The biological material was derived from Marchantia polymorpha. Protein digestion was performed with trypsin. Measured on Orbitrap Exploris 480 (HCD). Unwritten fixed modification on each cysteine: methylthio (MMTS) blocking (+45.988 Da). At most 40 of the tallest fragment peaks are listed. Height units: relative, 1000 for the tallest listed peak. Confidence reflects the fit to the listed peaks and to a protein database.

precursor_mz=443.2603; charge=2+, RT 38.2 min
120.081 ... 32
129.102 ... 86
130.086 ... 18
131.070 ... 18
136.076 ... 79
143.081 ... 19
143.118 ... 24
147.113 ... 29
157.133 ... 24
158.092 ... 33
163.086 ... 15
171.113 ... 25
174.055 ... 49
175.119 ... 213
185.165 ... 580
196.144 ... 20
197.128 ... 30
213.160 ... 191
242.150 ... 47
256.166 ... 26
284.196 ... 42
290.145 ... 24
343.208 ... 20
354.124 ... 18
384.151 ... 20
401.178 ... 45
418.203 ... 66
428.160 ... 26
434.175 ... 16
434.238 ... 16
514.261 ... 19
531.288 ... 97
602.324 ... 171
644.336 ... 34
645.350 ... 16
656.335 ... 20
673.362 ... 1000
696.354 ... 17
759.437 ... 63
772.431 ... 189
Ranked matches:
#1 IVAAIQDR - confident
Modifications: none | Chemical formula: C38H68N12O12 | Error: -2.2 ppm | Bond coverage: 7 of 7 | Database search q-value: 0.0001 | From protein: ATP-dependent 6-phosphofructokinase (PFK, A0A176W1R0) | Protein's organism: Marchantia polymorpha | Measured neutral mass: 884.506 Da | Order not fixed by the main ion series: none
Peak labels:
120.081 ... 32 (?)
129.102 ... 86 (?)
130.086 ... 18 (?)
131.070 ... 18 (?)
136.076 ... 79 (?)
143.081 ... 19 (internal AA)
143.118 ... 24 (internal VA-CO)
147.113 ... 29 (?)
157.133 ... 24 (?)
158.092 ... 33 (y1-NH3)
163.086 ... 15 (?)
171.113 ... 25 (internal VA)
174.055 ... 49 (?)
175.119 ... 213 (y1)
185.165 ... 580 (a2)
196.144 ... 20 (?)
197.128 ... 30 (?)
213.160 ... 191 (b2)
242.150 ... 47 (internal IQ)
256.166 ... 26 (internal AAI)
284.196 ... 42 (b3)
290.145 ... 24 (y2)
343.208 ... 20 (?)
354.124 ... 18 (?)
384.151 ... 20 (?)
401.178 ... 45 (y3-NH3)
418.203 ... 66 (y3)
428.160 ... 26 (?)
434.175 ... 16 (?)
434.238 ... 16 (?)
514.261 ... 19 (y4-NH3)
531.288 ... 97 (y4)
602.324 ... 171 (y5)
644.336 ... 34 (?)
645.350 ... 16 (?)
656.335 ... 20 (y6-NH3)
673.362 ... 1000 (y6)
696.354 ... 17 (?)
759.437 ... 63 (?)
772.431 ... 189 (y7)